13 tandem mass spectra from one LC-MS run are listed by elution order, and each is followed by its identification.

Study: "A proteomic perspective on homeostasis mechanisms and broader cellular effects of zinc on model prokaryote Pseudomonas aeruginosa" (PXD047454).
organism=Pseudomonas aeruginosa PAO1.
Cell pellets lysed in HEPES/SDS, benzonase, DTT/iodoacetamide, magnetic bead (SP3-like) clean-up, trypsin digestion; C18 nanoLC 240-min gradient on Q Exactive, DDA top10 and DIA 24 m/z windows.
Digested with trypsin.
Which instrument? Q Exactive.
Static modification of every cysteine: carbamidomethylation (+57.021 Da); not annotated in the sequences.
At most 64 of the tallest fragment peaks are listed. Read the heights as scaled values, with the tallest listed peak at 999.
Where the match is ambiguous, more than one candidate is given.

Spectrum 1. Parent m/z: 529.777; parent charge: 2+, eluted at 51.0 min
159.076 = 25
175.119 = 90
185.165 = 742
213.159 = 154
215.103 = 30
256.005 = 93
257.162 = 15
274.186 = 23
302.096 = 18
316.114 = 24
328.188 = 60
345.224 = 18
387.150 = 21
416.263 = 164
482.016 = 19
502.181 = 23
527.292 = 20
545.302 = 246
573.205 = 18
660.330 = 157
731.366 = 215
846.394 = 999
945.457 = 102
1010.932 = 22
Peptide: LVDADEAAVR
Match confidence: 99%
Other possibilities: nothing close
Modified residues: none | Share of listed intensity explained: 94% | Neutral mass: 1057.539 Da
Assigned peaks: [(846.394, "y8"), (185.165, "a2"), (545.302, "y5"), (731.366, "y7"), (416.263, "y4"), (660.330, "y6"), (213.159, "b2"), (945.457, "y9"), (175.119, "y1"), (328.188, "b3"), (215.103, "int. VD"), (316.114, "int. ADE"), (274.186, "y2"), (387.150, "int. ADEA"), (527.292, "y5-H2O"), (345.224, "y3"), (302.096, "int. DAD"), (257.162, "y2-NH3")]

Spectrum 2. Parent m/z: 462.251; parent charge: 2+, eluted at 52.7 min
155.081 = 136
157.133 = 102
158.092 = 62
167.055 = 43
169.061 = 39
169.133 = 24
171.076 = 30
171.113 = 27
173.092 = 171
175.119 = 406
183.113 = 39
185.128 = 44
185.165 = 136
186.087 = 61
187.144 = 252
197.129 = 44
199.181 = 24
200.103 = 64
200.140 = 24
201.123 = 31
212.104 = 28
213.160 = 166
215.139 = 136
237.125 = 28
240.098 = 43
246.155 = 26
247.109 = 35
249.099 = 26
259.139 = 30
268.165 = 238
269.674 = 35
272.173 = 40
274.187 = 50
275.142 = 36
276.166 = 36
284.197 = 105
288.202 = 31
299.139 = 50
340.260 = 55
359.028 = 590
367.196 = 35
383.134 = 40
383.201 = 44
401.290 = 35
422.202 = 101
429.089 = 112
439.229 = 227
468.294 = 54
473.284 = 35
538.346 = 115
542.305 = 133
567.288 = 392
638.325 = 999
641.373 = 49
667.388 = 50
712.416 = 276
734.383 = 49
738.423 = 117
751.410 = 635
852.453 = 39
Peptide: ATLAQYTR
Match confidence: 99%
Other possibilities: nothing close
Modified residues: none | Share of listed intensity explained: 59% | Neutral mass: 922.487 Da
Assigned peaks: [(638.325, "y5"), (751.410, "y6"), (175.119, "y1"), (567.288, "y4"), (187.144, "int. TL-CO"), (268.165, "b3-H2O"), (439.229, "y3"), (173.092, "b2"), (155.081, "b2-H2O"), (215.139, "int. TL"), (157.133, "int. LA-CO"), (422.202, "y3-NH3"), (200.103, "int. AQ"), (158.092, "y1-NH3"), (734.383, "y6-NH3"), (197.129, "int. TL-H2O"), (185.128, "int. LA"), (852.453, "y7"), (276.166, "y2"), (275.142, "y4-H2O++"), (259.139, "y2-NH3")]

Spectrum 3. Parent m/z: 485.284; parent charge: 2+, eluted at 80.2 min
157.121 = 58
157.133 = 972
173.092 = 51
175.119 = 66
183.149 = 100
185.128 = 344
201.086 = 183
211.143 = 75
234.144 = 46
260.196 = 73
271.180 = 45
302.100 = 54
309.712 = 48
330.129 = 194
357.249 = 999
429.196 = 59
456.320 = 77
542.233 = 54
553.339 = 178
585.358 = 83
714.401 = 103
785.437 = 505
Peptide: ALAEEVPLK
Match confidence: 99%
Other possibilities: nothing close
Modified residues: none | Share of listed intensity explained: 87% | Neutral mass: 968.553 Da
Assigned peaks: [(357.249, "y3"), (157.133, "a2"), (785.437, "y7"), (185.128, "b2"), (330.129, "int. AEE"), (201.086, "int. AE"), (714.401, "y6"), (183.149, "int. PL-CO"), (585.358, "y5"), (456.320, "y4"), (211.143, "int. PL"), (260.196, "y2"), (429.196, "int. AEEV"), (173.092, "int. AE-CO")]

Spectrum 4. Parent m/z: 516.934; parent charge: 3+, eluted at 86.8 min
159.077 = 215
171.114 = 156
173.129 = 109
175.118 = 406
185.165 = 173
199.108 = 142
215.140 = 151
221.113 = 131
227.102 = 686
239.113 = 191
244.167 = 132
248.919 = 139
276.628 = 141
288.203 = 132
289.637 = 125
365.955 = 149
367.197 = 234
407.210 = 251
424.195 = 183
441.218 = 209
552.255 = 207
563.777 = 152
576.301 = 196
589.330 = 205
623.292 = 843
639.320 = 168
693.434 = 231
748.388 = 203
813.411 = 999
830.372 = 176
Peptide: THGQQALPTTFGYK
Match confidence: 90%
Other possibilities: nothing close
Modified residues: none | Share of listed intensity explained: 45% | Neutral mass: 1547.780 Da
Assigned peaks: [(813.411, "y7"), (623.292, "b6"), (407.210, "y7++"), (367.197, "y3"), (552.255, "b5"), (239.113, "b2"), (424.195, "b4"), (171.114, "int. PT-CO"), (199.108, "int. PT"), (276.628, "b5++")]

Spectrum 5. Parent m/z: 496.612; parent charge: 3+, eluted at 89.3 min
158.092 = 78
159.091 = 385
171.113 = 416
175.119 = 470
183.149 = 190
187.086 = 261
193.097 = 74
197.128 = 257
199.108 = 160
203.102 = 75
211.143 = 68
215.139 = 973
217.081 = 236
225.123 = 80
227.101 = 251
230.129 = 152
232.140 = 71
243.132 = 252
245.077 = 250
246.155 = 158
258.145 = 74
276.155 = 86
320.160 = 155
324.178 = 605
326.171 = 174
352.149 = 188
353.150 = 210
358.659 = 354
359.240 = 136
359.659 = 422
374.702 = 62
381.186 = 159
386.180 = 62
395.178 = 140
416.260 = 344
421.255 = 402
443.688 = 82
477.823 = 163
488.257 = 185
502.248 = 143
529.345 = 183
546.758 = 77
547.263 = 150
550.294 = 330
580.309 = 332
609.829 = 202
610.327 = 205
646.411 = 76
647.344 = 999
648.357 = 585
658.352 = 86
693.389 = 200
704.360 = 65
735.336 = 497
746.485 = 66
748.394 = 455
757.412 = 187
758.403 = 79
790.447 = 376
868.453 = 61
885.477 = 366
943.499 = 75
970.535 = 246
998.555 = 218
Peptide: AVVGYLQVRPEEK
Match confidence: 90%
Other possibilities: nothing close
Modified residues: none | Share of listed intensity explained: 14% | Neutral mass: 1486.814 Da
Assigned peaks: [(171.113, "b2"), (885.477, "y7"), (998.555, "y8"), (610.327, "y10++ 13C"), (609.829, "y10++"), (757.412, "y6"), (502.248, "y4"), (658.352, "y5"), (276.155, "y2"), (203.102, "y3++"), (258.145, "y2-H2O"), (868.453, "y7-NH3")]

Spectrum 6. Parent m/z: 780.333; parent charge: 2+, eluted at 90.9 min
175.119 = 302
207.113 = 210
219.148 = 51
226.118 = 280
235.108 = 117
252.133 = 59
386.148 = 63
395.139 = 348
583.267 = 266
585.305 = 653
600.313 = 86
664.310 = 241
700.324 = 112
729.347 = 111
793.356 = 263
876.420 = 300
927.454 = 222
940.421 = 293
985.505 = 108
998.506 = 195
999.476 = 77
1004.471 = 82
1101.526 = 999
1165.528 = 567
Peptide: YACPQFEGGM(ox)LDR
Match confidence: 99%
Other possibilities: nothing close
Modified residues: oxidation on M10 | Share of listed intensity explained: 56% | Neutral mass: 1558.651 Da
Assigned peaks: [(1165.528, "y10"), (395.139, "b3"), (175.119, "y1"), (876.420, "y8-CH4SO"), (940.421, "y8"), (226.118, "int. PQ"), (583.267, "y10++"), (793.356, "y7"), (664.310, "y6"), (207.113, "a2"), (235.108, "b2"), (600.313, "y6-CH4SO"), (386.148, "int. CPQ")]

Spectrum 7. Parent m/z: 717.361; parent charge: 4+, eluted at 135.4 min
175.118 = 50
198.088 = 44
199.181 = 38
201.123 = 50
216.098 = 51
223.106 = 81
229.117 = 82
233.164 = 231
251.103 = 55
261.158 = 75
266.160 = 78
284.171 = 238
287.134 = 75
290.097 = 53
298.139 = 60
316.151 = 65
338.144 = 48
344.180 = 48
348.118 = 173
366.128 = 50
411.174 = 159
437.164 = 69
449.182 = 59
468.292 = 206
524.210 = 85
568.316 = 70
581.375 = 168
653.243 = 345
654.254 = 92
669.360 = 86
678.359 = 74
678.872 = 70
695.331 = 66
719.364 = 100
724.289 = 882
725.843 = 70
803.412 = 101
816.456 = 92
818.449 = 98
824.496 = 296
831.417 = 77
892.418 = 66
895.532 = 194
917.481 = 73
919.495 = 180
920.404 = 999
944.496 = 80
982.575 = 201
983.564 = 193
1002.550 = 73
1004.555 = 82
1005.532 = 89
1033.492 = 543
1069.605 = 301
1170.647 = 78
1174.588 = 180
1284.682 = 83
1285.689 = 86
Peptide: DAEAHEAPVILDSYANTSSAGSVIALHK
Match confidence: 99%
Other possibilities: nothing close
Modified residues: none | Share of listed intensity explained: 73% | Neutral mass: 2865.415 Da
Assigned peaks: [(920.404, "b9"), (724.289, "b7"), (1033.492, "b10"), (653.243, "b6"), (1069.605, "y11"), (824.496, "y8"), (284.171, "y2"), (468.292, "y4"), (982.575, "y10"), (895.532, "y9"), (348.118, "int. DSY-H2O"), (581.375, "y5"), (411.174, "b8++"), (803.412, "y16++"), (1285.689, "y13 13C"), (669.360, "y14-H2O++"), (524.210, "b5"), (1284.682, "y13"), (229.117, "int. LD"), (223.106, "int. SY-CO"), (1170.647, "y12"), (266.160, "y2-H2O"), (287.134, "int. ANT"), (678.359, "y14++"), (437.164, "int. DSYA"), (892.418, "a9"), (316.151, "int. LDS"), (298.139, "int. EAP"), (251.103, "int. SY"), (216.098, "int. NT"), (201.123, "int. LD-CO"), (366.128, "int. DSY"), (338.144, "int. EAH"), (198.088, "int. NT-H2O")]

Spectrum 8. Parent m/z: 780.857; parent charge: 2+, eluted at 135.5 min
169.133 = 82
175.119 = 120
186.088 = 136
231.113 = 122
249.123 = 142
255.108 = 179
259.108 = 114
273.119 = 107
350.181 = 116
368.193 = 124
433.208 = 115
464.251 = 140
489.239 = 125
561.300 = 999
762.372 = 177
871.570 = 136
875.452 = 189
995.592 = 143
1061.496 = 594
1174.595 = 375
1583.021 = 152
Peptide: EFDFM(ox)ISNPPYGK
Match confidence: 90%
Other possibilities: nothing close
Modified residues: oxidation on M5 | Share of listed intensity explained: 40% | Neutral mass: 1559.699 Da
Assigned peaks: [(561.300, "y5"), (875.452, "y8"), (762.372, "y7"), (249.123, "a2"), (464.251, "y4"), (259.108, "b2-H2O")]

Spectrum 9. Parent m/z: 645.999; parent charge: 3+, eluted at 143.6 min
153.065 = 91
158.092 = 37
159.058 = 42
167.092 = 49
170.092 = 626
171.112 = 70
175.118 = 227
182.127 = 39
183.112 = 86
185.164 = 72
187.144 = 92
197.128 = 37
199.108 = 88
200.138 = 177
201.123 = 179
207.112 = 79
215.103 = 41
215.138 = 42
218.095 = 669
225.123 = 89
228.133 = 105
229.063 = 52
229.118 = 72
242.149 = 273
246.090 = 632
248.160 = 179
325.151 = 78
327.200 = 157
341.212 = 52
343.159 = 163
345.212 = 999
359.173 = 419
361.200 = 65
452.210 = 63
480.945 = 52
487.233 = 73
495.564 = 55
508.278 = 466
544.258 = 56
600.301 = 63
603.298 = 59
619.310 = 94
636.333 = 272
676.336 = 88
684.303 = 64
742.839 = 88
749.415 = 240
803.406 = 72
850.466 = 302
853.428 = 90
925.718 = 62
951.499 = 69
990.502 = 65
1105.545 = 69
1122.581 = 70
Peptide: NMIQVDLNGTTLQYPTK
Match confidence: 99%
Other possibilities: nothing close
Modified residues: none | Share of listed intensity explained: 72% | Neutral mass: 1934.975 Da
Assigned peaks: [(345.212, "y3"), (218.095, "a2"), (246.090, "b2"), (508.278, "y4"), (359.173, "b3"), (850.466, "y7"), (242.149, "int. IQ"), (636.333, "y5"), (749.415, "y6"), (248.160, "y2"), (201.123, "int. DL-CO"), (200.138, "int. QV-CO"), (343.159, "int. QVD"), (327.200, "y3-H2O"), (228.133, "int. QV"), (619.310, "y5-NH3"), (187.144, "int. TL-CO"), (199.108, "int. PT"), (487.233, "b4"), (229.118, "int. DL"), (171.112, "int. PT-CO"), (1122.581, "y10"), (951.499, "y8"), (1105.545, "y10-NH3"), (684.303, "b6-NH3"), (229.063, "b2-NH3"), (215.138, "int. TL"), (215.103, "int. VD"), (197.128, "int. TL-H2O")]

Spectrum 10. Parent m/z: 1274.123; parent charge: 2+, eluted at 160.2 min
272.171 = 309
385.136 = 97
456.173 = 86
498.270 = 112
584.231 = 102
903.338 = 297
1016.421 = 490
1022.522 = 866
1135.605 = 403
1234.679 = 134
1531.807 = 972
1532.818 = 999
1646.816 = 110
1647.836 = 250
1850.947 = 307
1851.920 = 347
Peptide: IPDGDAQGFDPEAVLPEVAQPEPR
Match confidence: 90%
Other possibilities: nothing close
Modified residues: none | Share of listed intensity explained: 85% | Neutral mass: 2546.231 Da
Assigned peaks: [(1532.818, "y14 13C"), (1531.807, "y14"), (1022.522, "y9"), (1016.421, "b10"), (1135.605, "y10"), (272.171, "y2"), (1850.947, "y17"), (1234.679, "y11"), (498.270, "y4"), (1646.816, "y15"), (584.231, "int. PDGDAQ"), (385.136, "int. PDGD"), (456.173, "int. PDGDA")]

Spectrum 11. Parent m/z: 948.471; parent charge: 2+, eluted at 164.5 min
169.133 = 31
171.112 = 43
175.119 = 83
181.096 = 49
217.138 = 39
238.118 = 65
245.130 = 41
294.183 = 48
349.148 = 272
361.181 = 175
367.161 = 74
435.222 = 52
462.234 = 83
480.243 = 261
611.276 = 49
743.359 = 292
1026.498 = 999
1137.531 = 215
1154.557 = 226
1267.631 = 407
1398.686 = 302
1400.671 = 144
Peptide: EGPTLMLQPWPVADEGR
Match confidence: 90%
Other possibilities: nothing close
Modified residues: none | Share of listed intensity explained: 81% | Neutral mass: 1894.927 Da
Assigned peaks: [(1026.498, "y9"), (1267.631, "y11"), (1398.686, "y12"), (743.359, "y7"), (480.243, "b5-H2O"), (1154.557, "y10"), (1137.531, "y10-NH3"), (361.181, "y3"), (175.119, "y1"), (367.161, "b4-H2O"), (611.276, "b6-H2O"), (171.112, "int. VA"), (245.130, "int. LM"), (217.138, "int. LM-CO")]

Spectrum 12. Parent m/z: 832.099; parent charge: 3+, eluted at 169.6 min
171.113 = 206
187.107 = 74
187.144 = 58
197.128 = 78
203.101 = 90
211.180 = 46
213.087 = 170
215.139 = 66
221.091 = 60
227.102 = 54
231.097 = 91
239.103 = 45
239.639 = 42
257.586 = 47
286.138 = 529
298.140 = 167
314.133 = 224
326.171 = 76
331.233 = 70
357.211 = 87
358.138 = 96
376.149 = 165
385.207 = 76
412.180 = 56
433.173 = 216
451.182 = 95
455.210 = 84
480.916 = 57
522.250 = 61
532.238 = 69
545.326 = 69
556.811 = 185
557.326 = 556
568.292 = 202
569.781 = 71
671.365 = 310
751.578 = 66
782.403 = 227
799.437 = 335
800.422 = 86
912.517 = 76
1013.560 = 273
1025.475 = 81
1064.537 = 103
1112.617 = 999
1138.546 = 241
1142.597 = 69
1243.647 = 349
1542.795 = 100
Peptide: GIDVLEM(ox)HNLLTETIQNPEALK
Match confidence: 99%
Other possibilities: nothing close
Modified residues: oxidation on M7 | Share of listed intensity explained: 57% | Neutral mass: 2493.275 Da
Assigned peaks: [(557.326, "y5"), (286.138, "b3"), (1243.647, "y11"), (799.437, "y7"), (671.365, "y6"), (1013.560, "y9"), (1138.546, "b10"), (782.403, "y7-NH3"), (171.113, "b2"), (213.087, "int. TE-H2O"), (298.140, "int. PEA"), (231.097, "int. TE"), (203.101, "int. TE-CO"), (357.211, "a4"), (1025.475, "b9"), (197.128, "int. LT-H2O"), (385.207, "b4"), (912.517, "y8"), (569.781, "b10++"), (331.233, "y3"), (1142.597, "y10"), (215.139, "int. LT"), (187.144, "int. LT-CO"), (412.180, "int. NPEA"), (227.102, "int. PE")]

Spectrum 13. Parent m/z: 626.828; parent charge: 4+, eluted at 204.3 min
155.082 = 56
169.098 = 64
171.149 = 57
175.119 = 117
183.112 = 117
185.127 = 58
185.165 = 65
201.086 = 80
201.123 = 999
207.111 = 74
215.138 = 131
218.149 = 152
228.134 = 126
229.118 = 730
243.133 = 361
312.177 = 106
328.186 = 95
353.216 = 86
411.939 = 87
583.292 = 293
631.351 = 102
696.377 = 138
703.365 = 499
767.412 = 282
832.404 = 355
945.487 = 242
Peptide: DLVSFMTSGPVVVQVLEGEDAIAK
Match confidence: 90%
Other possibilities: nothing close
Modified residues: none | Share of listed intensity explained: 71% | Neutral mass: 2503.283 Da
Assigned peaks: [(201.123, "a2"), (229.118, "b2"), (703.365, "y7"), (243.133, "int. LE"), (832.404, "y8"), (945.487, "y9"), (218.149, "y2"), (215.138, "int. LE-CO"), (228.134, "int. VQ"), (328.186, "b3"), (353.216, "int. GPVV"), (185.127, "int. AI"), (155.082, "int. GP")]